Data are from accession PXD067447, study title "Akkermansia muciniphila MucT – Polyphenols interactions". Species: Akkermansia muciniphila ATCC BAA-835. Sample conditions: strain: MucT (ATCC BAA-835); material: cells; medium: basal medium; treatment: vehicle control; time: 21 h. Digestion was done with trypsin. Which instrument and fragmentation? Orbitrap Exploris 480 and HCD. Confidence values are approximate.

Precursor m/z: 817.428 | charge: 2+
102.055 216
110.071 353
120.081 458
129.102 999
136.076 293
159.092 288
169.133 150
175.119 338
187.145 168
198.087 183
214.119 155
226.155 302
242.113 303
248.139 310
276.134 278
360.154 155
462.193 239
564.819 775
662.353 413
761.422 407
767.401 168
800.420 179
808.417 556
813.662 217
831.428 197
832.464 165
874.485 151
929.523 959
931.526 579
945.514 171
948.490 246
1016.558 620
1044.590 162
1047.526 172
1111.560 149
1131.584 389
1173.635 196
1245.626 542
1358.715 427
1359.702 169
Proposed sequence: QFLNDSPCTLNLLR
Confidence: 90%
PTMs: none
Backbone bonds with an ion: 7 of 13
Protein: DNA repair protein RecN (Amuc_0877, B2UQH5)
Residues: 106-119
Taxon: Akkermansia muciniphila
Stretches of unproven order: Q1-F2, C8-L13
Explained peaks:
ion	m/z
y8	929.523
y9	1016.558
precursor-18^2	808.417
y11	1245.626
immonium F	120.081
y12	1358.715
y10	1131.584
y1	175.119
a2	248.139
b2	276.134
y7	832.464